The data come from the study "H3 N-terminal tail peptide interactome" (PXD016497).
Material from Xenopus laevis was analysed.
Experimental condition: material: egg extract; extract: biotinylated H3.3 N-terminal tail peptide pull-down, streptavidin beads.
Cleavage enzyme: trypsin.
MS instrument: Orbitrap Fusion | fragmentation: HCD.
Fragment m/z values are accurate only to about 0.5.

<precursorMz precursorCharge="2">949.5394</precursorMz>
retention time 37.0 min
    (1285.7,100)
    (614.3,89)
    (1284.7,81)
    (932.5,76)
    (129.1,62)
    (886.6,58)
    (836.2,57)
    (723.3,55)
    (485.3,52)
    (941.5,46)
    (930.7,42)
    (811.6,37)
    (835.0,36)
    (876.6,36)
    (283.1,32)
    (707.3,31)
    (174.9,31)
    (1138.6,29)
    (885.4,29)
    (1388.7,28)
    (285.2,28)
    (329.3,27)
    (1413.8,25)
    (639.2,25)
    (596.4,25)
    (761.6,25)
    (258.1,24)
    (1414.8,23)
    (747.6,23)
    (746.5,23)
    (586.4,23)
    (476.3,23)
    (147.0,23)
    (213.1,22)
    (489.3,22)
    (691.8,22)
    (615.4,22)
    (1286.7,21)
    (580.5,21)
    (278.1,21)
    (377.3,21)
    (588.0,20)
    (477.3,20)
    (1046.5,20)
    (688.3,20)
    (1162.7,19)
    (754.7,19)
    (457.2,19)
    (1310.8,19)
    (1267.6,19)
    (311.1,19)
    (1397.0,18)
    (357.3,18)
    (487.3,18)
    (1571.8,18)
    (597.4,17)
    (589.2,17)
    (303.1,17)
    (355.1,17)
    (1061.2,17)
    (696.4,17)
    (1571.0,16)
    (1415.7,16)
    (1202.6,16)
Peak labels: 147.0 y1, 278.1 y2, 377.3 y3, 476.3 y4, 930.7 y9, 1284.7 y13, 1413.8 y14, 707.3 y14++, 835.0 y17++, 329.3 b3, 485.3 b5, 614.3 b6, 761.6 b16++, 129.1 y1-H2O, 1267.6 y13-NH3, 213.1 b2-NH3, 311.1 b3-H2O, 596.4 b6-H2O, 586.4 a6, 876.6 b18++ or y18-H2O++, 941.5 p-NH3++, 615.4 b6 isotope, 1414.8 y14 isotope
Peptide candidates:
* KTVGVEPAADGKGVIVVMK | 0.99
Modifications: none | Monoisotopic mass: 1897.0707 Da | Intensity explained: 41% | Bonds covered: 9 of 18 | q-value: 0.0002 | Residues the ladder does not order: K1-T2, G4-V5, P7-D10, G11-I15